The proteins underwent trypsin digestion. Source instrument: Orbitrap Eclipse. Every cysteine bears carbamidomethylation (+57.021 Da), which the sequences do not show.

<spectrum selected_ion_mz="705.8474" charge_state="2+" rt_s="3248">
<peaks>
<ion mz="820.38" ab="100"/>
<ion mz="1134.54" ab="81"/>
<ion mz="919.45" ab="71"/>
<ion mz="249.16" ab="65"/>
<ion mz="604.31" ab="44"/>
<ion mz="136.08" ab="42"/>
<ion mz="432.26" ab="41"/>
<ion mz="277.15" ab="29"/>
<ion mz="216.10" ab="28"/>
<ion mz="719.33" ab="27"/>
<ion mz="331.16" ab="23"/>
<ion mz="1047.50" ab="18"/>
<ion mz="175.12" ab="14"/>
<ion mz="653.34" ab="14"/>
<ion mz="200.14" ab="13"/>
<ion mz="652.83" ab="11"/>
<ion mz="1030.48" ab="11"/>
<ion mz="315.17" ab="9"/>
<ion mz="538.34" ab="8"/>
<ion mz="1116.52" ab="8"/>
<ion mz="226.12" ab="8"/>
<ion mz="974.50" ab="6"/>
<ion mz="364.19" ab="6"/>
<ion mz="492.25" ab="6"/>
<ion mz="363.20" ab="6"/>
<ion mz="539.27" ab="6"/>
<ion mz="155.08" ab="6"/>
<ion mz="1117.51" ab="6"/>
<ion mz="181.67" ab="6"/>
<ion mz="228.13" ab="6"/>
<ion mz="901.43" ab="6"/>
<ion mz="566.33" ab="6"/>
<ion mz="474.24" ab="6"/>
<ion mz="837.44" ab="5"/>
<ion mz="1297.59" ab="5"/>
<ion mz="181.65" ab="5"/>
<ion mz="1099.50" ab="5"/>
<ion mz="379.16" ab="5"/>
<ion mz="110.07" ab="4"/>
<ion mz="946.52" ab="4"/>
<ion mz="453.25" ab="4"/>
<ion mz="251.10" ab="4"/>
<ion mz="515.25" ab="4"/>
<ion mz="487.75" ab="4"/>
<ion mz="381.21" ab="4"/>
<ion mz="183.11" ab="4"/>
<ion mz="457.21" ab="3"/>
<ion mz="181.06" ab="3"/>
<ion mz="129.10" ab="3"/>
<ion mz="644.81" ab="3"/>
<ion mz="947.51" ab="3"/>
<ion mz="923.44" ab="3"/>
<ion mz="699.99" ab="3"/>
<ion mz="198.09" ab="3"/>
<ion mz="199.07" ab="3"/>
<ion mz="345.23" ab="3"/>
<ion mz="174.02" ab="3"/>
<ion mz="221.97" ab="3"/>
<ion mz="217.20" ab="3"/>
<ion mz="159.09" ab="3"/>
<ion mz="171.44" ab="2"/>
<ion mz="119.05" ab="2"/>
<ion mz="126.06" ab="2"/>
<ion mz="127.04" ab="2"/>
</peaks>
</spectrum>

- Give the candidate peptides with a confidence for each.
    LYSQVTDGDSGLR, 0.99

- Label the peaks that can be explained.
  136.08 Imm-Y, 175.12 y1, 198.09 int SQ-H2O, 200.14 int QV-CO, 216.10 int SQ, 228.13 int QV, 249.16 a2, 251.10 int YS, 277.15 b2, 315.17 int SQV, 345.23 y3, 364.19 b3, 379.16 int YSQ, 432.26 y4, 474.24 b4-H2O, 492.25 b4, 515.25 y10-H2O²⁺, 604.31 y6, 719.33 y7, 820.38 y8, 901.43 y9-H2O, 919.45 y9, 1030.48 y10-NH3, 1047.50 y10, 1116.52 y11-H2O, 1117.51 y11-NH3, 1134.54 y11